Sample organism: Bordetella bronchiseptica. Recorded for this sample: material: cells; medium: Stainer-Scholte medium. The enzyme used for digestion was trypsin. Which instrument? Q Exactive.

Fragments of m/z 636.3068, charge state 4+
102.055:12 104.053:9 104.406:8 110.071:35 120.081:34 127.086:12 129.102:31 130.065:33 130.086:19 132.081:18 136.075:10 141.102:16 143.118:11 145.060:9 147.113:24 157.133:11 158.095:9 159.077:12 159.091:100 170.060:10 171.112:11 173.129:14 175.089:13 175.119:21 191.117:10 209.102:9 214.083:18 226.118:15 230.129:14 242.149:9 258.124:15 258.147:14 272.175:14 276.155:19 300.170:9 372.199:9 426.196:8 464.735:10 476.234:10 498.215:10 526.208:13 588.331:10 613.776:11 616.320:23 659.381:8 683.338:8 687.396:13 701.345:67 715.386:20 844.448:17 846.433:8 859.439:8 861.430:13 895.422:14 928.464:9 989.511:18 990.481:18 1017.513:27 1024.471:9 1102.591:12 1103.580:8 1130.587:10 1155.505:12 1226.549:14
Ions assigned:
159.091: W immonium
701.345: y6
110.071: H immonium
120.081: F immonium
129.102: y1-H2O
1017.513: b11
147.113: y1
616.320: b6
715.386: b7
276.155: y2
130.086: y1-NH3
989.511: a11
226.118: internal PQ
258.124: internal WA
258.147: y2-H2O
895.422: y8
230.129: internal WA-CO
272.175: internal LW-CO
1226.549: y11
687.396: a7
159.077: b2
102.055: E immonium
1155.505: y10
613.776: y11++
464.735: b10-H2O++
1130.587: b12
476.234: y4
928.464: b10-H2O
145.060: internal SG
372.199: b4
300.170: internal LW
104.053: M immonium
1024.471: y9
859.439: b9
426.196: internal PQAE
683.338: y6-H2O
Suggested sequence: TGGRPFVSGSALWAMEGHPQAEEK
Probability correct: 99%
Competing matches: nothing close
Elemental formula: C111H168N32O35S | Calculated monoisotopic mass: 2541.2071 Da | Error: -3.5 ppm | Protein's organism: Bordetella bronchiseptica | Precursor neutral mass: 2541.198 Da | Stretches of unproven order: T1-G2, G3-R4, P5-F6, S8-G9, S10-A11, G17-H18, P19-Q20, A21-E22